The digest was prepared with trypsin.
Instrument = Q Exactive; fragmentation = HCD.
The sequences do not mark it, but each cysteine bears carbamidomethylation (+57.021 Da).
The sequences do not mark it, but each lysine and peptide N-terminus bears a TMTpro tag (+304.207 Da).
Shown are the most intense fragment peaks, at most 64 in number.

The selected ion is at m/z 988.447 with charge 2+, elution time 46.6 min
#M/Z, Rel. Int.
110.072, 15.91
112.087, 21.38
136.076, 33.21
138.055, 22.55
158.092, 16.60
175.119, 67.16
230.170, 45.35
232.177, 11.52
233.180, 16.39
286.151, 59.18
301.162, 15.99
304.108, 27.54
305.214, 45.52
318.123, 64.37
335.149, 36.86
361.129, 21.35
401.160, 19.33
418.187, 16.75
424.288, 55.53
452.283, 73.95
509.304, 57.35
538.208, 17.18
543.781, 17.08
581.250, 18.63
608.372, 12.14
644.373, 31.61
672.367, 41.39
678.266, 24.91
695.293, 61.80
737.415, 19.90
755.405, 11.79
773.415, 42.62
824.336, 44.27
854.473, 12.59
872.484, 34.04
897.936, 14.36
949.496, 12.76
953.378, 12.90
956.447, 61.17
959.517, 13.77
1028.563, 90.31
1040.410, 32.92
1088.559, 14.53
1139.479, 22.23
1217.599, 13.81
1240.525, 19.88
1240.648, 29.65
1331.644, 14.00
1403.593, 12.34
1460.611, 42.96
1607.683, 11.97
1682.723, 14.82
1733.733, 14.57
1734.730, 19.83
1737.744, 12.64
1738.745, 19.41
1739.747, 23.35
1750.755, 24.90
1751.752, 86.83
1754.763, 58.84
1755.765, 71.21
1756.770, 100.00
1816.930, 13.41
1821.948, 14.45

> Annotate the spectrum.
- 175.119: y(1) +R
- 335.149: y(2) +C
- 452.283: b(1) +F
- 509.304: b(2) +G
- 672.367: b(3) +Y
- 773.415: b(4) +T
- 872.484: b(5) +V
- 959.517: b(6) +S
- 1088.559: b(7) +E
- 1217.599: b(8) +E
- 1331.644: b(9) +N
- 158.092: y(1)-NH3
- 318.123: y(2)-NH3
- 418.187: y(3)-CH4SO
- 581.250: y(4)-CH4SO
- 695.293: y(5)-CH4SO
- 824.336: y(6)-CH4SO
- 953.378: y(7)-CH4SO
- 1040.410: y(8)-CH4SO
- 1139.479: y(9)-CH4SO
- 1240.525: y(10)-CH4SO
- 1403.593: y(11)-CH4SO
- 1460.611: y(12)-CH4SO
- 755.405: b(4)-H2O
- 854.473: b(5)-H2O
- 424.288: a(1)
- 644.373: a(3)
- 956.447: p-CH4SO²⁺
- 112.087: immonium R-NH3
- 136.076: immonium Y
- 305.214: cleaved tag

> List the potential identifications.
FGYTVSEENYM[+15.9949]CR
Confidence: 0.99
Alternative assignments: none found
Looks chimeric with: GFVEPDHYVVVGAQR, charge 2, m/z 989.03; its peaks: b(3) 608.372, b(4) 737.415, b(6) 949.496, y(9) 1028.563, y(11) 1240.648